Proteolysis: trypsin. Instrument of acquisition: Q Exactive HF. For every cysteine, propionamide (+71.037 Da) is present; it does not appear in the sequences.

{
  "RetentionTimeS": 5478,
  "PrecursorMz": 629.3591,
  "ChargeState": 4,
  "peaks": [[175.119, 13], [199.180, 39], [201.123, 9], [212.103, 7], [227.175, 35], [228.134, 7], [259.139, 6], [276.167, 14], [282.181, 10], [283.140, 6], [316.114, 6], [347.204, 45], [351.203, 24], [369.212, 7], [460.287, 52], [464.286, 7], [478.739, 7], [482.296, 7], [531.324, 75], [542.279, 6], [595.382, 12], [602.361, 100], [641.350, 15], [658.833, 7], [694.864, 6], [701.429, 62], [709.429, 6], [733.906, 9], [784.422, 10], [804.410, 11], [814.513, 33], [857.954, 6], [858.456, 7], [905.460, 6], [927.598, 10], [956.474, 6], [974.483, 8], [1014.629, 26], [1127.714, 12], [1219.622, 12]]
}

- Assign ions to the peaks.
  175.119 → y1
276.167 → y2
347.204 → y3
460.287 → y4
531.324 → y5
602.361 → y6
701.429 → y7
814.513 → y8
927.598 → y9
1014.629 → y10
1127.714 → y11
227.175 → b2
641.350 → b6
804.410 → b7
905.460 → b8
1219.622 → b11
259.139 → y2-17
974.483 → b9-18
199.180 → a2
201.123 → int SL
212.103 → int NP
228.134 → int LN
282.181 → int PAL
283.140 → int NPA
316.114 → int DAE
369.212 → int PALS
482.296 → int PALSL
595.382 → int PALSLL

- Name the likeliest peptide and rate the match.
  LLVDAEYTSLNPALSLLVAALATR, secure